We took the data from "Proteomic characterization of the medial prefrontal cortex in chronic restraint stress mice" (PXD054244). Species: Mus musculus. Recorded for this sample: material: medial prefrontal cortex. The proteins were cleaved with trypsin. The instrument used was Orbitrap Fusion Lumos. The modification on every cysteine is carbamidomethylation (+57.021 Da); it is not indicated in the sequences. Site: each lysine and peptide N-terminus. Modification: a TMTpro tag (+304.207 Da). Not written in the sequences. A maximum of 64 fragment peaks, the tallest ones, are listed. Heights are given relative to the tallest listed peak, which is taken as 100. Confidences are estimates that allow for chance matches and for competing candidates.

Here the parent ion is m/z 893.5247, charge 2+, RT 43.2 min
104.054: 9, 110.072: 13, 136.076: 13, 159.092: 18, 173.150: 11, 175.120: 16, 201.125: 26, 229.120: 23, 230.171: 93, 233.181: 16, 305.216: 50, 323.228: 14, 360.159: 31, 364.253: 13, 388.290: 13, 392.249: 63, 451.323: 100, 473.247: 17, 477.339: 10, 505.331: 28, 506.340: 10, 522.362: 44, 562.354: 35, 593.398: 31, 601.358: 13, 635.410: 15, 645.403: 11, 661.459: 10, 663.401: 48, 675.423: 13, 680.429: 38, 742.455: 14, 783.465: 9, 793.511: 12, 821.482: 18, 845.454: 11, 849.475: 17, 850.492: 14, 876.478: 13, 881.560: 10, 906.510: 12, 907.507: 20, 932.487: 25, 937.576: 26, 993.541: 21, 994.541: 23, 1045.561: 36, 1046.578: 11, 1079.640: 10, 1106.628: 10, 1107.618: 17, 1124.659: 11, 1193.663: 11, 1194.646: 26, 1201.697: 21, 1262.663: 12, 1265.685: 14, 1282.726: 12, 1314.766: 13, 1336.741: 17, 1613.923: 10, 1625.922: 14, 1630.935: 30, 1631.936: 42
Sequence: SLGTWGSLSAAK, 99%
Formula: C68[13C]14H134N16[15N]4O23
Calculated monoisotopic mass: 1785.0282 Da
Bond coverage: 11 of 11
Protein: G protein-regulated inducer of neurite outgrowth 1 (Gprin1, Q3UNH4)
Residues: 440-451
Neutral mass: 1785.035 Da
Residues whose order the peaks leave open: none
Matched peaks:
  159.092 W immonium
  305.216 intact tag
  364.253 a1
  392.249 b1
  451.323 y1
  477.339 a2
  505.331 b2
  522.362 y2
  562.354 b3
  593.398 y3
  635.410 a4
  645.403 b4-H2O
  663.401 b4
  680.429 y4
  793.511 y5
  849.475 b5
  906.510 b6
  937.576 y7
  993.541 b7
  994.541 b7 isotope
  1106.628 b8
  1193.663 b9